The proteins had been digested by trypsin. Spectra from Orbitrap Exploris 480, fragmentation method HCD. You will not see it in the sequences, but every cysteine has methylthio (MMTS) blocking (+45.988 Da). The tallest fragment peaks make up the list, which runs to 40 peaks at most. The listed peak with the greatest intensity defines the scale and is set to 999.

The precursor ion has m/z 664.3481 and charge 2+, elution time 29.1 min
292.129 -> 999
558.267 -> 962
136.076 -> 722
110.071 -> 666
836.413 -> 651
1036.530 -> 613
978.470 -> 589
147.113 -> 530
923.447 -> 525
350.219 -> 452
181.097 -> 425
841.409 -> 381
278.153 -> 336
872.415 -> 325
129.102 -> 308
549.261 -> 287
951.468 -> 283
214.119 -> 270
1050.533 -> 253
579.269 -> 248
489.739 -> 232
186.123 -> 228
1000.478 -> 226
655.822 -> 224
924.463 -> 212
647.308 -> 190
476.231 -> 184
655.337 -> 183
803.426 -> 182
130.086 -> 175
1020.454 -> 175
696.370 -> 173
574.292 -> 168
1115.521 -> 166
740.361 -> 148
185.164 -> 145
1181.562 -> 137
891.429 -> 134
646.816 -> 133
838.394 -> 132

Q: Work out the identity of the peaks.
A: 147.11 y1 +K; 278.15 y2 +M; 740.36 y6; 841.41 y7 +T; 978.47 y8 +H; 489.74 y8^2; 1115.52 y9 +H; 558.27 y9^2; 350.22 b3 +IVH; 951.47 b8; 476.23 b8^2; 1050.53 b9 +V; 1181.56 b10 +M; 129.10 y1-H2O; 130.09 y1-NH3; 549.26 y9-H2O^2; 185.16 a2; 655.34 p-H2O^2; 655.82 p-NH3^2; 110.07 imm(H)

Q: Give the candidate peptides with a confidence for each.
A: IVHHTSFEVMK
How sure: almost certain
Other possibilities: -

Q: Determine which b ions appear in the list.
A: b3, b8, b9 and b10.

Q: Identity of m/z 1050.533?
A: The ion b9 accounts for m/z 1050.533: the first 9 residues (IVHHTSFEV), charge 1+.

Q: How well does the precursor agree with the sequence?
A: Against the calculated m/z of 664.3450, the error is +4.7 ppm.

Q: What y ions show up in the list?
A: y1, y2, y6, y7, y8 and y9.